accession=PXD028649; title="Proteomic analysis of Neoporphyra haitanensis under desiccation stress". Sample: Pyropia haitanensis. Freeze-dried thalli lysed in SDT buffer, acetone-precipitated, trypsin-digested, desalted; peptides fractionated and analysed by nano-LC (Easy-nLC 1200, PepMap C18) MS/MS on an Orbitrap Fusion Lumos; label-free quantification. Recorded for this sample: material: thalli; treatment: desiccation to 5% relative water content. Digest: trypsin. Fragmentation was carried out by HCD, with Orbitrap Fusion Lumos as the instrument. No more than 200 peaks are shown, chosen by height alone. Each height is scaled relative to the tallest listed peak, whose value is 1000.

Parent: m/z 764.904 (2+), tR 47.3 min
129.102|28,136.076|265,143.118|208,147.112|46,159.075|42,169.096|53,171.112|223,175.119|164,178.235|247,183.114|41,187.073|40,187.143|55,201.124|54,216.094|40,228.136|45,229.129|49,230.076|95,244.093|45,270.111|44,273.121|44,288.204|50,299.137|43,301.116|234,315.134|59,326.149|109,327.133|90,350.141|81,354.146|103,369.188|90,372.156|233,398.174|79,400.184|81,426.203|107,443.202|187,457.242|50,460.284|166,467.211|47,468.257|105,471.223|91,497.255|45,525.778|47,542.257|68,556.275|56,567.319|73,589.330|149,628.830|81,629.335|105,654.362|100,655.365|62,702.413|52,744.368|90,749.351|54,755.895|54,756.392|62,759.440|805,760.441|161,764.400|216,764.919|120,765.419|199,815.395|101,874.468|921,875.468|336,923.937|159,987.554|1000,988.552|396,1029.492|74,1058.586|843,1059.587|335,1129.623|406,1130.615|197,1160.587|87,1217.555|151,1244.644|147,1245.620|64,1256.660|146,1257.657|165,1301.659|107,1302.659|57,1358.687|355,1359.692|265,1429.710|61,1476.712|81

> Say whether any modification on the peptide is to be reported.
Modifications to report: none.

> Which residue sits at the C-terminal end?
The residue is arginine (R).

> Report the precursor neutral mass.
First m/z − 1.00728, then × 2: 1527.793 Da.

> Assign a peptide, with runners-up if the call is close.
1. VAGGDAALDGLEATLR (confidence 99%)

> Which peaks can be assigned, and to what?
* 143.118 = a2
* 159.075 = internal DA-CO
* 171.112 = b2
* 175.119 = y1
* 187.073 = internal DA
* 228.136 = b3
* 230.076 = internal GGD
* 244.093 = internal GDA
* 288.204 = y2
* 301.116 = internal AGGD
* 400.184 = b5
* 460.284 = y4
* 471.223 = b6
* 542.257 = b7
* 589.330 = y5
* 702.413 = y6
* 755.895 = p-H2O^2
* 756.392 = p-NH3^2
* 759.440 = y7
* 760.441 = y7 isotope
* 874.468 = y8
* 875.468 = y8 isotope
* 987.554 = y9
* 988.552 = y9 isotope
* 1058.586 = y10
* 1059.587 = y10 isotope
* 1129.623 = y11
* 1244.644 = y12
* 1301.659 = y13
* 1302.659 = y13 isotope
* 1358.687 = y14
* 1359.692 = y14 isotope
* 1429.710 = y15
Probably co-isolated: VTLGMDVAASEFYK [z=2] - y1 147.112, b2 201.124, y3 457.242, y7 815.395, y9 1029.492, y11 1217.555